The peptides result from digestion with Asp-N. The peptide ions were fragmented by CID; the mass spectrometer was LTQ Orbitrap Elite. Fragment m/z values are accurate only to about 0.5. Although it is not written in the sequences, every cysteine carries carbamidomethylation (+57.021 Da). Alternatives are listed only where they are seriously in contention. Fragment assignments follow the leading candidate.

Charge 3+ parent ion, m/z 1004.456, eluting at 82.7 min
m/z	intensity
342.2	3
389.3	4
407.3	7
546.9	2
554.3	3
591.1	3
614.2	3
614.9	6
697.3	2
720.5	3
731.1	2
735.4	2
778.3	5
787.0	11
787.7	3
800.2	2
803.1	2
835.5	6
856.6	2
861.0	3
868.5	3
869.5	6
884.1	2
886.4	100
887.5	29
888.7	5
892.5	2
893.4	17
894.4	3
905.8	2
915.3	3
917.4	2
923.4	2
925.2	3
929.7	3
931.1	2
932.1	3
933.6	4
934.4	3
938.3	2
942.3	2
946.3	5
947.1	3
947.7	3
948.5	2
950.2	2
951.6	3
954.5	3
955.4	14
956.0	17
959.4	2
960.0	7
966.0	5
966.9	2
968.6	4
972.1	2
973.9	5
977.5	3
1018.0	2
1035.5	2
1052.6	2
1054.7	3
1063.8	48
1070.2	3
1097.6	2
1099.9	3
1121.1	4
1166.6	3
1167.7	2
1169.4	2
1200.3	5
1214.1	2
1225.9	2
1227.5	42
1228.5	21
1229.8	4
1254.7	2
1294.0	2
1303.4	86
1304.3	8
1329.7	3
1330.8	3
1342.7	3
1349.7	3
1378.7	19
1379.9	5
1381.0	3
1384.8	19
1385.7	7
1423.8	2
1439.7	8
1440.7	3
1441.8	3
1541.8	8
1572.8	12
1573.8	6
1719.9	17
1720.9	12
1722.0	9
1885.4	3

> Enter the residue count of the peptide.
25 residues long.

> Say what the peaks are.
886.4: y7 | 1227.5: y10 | 1342.7: y11 | 1439.7: y12 | 720.5: y12++ | 1254.7: y21++ | 1303.4: y22++ | 1384.8: y23++ | 407.3: b3 | 933.6: b8 | 1572.8: b13 | 787.0: b13++ | 835.5: b14++ | 893.4: b15++ | 1063.8: b18++ | 887.5: y7 M+1 | 1228.5: y10 M+1 | 1440.7: y12 M+1 | 1573.8: b13 M+1

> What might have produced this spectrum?
DKYPSSVRPFYTMPDPEDPRYSNSY
Match confidence: secure, 99%
Competing matches: n/a

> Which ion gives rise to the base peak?
That peak, m/z 886.4, is y7: the last 7 residues (PRYSNSY), charge 1+.

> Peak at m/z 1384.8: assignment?
You are looking at y23++ at m/z 1384.8, which corresponds to the last 23 residues (YPSSVRPFYTMPDPEDPRYSNSY), charge 2+.